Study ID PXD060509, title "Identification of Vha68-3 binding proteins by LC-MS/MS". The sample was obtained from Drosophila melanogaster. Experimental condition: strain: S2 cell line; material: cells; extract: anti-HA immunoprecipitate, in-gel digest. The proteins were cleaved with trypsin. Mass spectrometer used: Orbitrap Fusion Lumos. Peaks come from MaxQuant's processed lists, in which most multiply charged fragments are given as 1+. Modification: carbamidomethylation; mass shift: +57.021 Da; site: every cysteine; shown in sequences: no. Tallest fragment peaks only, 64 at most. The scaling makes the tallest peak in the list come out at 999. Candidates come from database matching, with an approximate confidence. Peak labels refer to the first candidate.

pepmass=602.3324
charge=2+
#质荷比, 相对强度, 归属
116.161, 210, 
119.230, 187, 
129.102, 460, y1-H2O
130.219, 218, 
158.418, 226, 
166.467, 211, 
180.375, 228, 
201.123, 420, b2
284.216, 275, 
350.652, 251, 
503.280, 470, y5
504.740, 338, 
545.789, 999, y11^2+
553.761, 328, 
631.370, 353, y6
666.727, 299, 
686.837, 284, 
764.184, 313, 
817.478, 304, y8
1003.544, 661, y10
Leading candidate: ISADSVKPATSK, probable
Chemical formula: C51H90N14O19
Precursor mass error: -0.3 ppm
Cleavages seen: 5 of 11
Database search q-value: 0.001
Order not shown by the fragments: A3-D4, S5-V6, P8-K12